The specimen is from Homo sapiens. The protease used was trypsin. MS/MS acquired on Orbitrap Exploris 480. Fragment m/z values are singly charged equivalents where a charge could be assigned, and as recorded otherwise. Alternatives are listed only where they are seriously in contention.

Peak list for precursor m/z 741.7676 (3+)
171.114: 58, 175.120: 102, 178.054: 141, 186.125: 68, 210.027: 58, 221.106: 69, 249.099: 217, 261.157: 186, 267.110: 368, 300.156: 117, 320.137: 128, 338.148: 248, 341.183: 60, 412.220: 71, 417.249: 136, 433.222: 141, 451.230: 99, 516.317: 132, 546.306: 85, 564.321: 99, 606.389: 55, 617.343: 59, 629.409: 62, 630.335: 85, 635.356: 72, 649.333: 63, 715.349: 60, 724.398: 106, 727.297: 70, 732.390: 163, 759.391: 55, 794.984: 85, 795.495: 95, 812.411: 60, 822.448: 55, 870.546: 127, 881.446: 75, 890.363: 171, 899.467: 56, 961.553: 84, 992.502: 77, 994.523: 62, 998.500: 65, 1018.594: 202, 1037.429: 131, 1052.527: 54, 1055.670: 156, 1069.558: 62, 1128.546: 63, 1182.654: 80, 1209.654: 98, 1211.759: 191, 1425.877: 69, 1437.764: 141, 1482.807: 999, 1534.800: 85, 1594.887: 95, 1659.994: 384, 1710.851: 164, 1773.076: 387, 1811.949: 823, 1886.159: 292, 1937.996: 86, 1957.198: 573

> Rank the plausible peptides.
#1 EHALLAYTLGVK[+57.0215]QLIVGVNK | 0.90

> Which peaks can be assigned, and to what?
171.114 = internal LG, 249.099 = b2-H2O, 261.157 = y2, 267.110 = b2, 320.137 = b3-H2O, 338.148 = b3, 417.249 = y4, 433.222 = b4-H2O, 451.230 = b4, 516.317 = y5, 546.306 = b5-H2O, 564.321 = b5, 606.389 = y11²⁺, 617.343 = b6-H2O, 629.409 = y6, 635.356 = b6, 794.984 = y14²⁺, 870.546 = y8, 881.446 = b8-H2O, 899.467 = b8, 1055.670 = y9, 1211.759 = y11, 1425.877 = y13, 1594.887 = b14, 1659.994 = y15, 1773.076 = y16, 1886.159 = y17, 1957.198 = y18

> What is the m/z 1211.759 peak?
The peak at m/z 1211.759 is assigned to y11, which represents the last 11 residues (GVKQLIVGVNK), charge 1+.

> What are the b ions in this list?
b2, b3, b4, b5, b6, b8 and b14.

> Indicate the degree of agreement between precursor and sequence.
The error is +1.0 ppm relative to the theoretical m/z of 741.7668.